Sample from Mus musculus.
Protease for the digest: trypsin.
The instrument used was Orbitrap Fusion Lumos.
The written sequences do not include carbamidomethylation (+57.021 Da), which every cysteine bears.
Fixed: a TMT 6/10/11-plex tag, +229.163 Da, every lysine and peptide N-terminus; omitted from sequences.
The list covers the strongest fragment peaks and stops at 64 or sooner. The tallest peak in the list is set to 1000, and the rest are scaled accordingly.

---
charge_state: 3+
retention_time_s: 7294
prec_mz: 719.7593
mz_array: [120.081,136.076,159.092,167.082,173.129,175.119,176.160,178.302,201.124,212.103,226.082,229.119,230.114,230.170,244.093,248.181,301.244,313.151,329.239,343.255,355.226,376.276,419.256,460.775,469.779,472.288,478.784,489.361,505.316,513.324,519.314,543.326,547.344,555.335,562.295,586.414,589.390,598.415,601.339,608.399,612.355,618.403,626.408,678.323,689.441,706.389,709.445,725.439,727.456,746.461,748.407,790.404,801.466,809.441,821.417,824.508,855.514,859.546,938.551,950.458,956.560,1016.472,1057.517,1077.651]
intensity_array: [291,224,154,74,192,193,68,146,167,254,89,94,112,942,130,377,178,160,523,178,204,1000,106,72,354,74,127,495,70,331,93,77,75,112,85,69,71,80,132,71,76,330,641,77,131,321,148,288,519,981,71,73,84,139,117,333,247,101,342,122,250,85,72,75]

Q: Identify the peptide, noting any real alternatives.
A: VPSLTQTVENIGAELK (secure)

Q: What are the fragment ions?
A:
y1: 376.28
y2: 489.36
y3: 618.40
y4: 689.44
y5: 746.46
y6: 859.55
b1: 329.24
b3: 513.32
b4: 626.41
b5: 727.46
b6: 855.51
b7: 956.56
y7-NH3^2: 478.78
b4-H2O: 608.40
b5-H2O: 709.45
b7-H2O: 938.55
a1: 301.24
a4: 598.42
int. SL-CO: 173.13
int. SL: 201.12
int. TQ-H2O: 212.10
int. EN-H2O: 226.08
int. VE: 229.12
int. TQ: 230.11
int. EN: 244.09
tag ion: 230.17

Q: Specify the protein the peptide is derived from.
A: Proton-coupled zinc antiporter SLC30A9, mitochondrial (Slc30a9, Q5IRJ6), residues 84 to 99.